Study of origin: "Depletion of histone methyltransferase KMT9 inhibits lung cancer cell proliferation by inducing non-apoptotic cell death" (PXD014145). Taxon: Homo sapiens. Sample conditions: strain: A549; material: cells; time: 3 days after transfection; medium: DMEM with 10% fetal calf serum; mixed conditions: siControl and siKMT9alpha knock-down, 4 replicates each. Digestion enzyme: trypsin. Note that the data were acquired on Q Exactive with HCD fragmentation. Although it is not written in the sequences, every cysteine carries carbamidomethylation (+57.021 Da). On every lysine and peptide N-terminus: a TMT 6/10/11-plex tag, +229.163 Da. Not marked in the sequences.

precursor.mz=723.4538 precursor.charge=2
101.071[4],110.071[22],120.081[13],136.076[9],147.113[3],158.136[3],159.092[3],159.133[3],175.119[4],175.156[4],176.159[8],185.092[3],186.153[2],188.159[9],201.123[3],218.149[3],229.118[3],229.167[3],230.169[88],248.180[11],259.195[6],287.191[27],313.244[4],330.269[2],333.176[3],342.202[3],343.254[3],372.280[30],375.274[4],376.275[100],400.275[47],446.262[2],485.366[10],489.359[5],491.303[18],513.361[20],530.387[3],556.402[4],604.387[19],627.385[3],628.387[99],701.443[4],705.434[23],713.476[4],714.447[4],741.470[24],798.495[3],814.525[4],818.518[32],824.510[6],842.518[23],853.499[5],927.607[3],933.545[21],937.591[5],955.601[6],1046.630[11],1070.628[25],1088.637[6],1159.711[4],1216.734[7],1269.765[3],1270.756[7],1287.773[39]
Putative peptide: GLIDLTLDK (prob. 99%)
Modified residues: only the fixed ones
Chemical formula: C60[13C]8H118N12[15N]2O19
Calculated mass: 1444.8907 Da
Explained intensity: 76%
From protein: Interferon-related developmental regulator 1 (IFRD1, O00458)
Observed mass: 1444.893 Da
Peak identities:
101.071[4] (?),110.071[22] (?),120.081[13] (?),136.076[9] (?),147.113[3] (?),158.136[3] (?),159.092[3] (?),159.133[3] (?),175.119[4] (?),175.156[4] (?),176.159[8] (?),185.092[3] (?),186.153[2] (?),188.159[9] (?),201.123[3] (ID-CO internal),218.149[3] (?),229.118[3] (ID internal),229.167[3] (?),230.169[88] (cleaved tag),248.180[11] (?),259.195[6] (a1),287.191[27] (b1),313.244[4] (?),330.269[2] (?),333.176[3] (?),342.202[3] (LID internal),343.254[3] (?),372.280[30] (a2),375.274[4] (?),376.275[100] (y1),400.275[47] (b2),446.262[2] (?),485.366[10] (a3),489.359[5] (?),491.303[18] (y2),513.361[20] (b3),530.387[3] (?),556.402[4] (?),604.387[19] (y3),627.385[3] (?),628.387[99] (b4),701.443[4] (?),705.434[23] (y4),713.476[4] (a5),714.447[4] (precursor-H2O++),741.470[24] (b5),798.495[3] (?),814.525[4] (a6),818.518[32] (y5),824.510[6] (b6-H2O),842.518[23] (b6),853.499[5] (?),927.607[3] (a7),933.545[21] (y6),937.591[5] (b7-H2O),955.601[6] (b7),1046.630[11] (y7),1070.628[25] (b8),1088.637[6] (?),1159.711[4] (y8),1216.734[7] (?),1269.765[3] (?),1270.756[7] (?),1287.773[39] (?)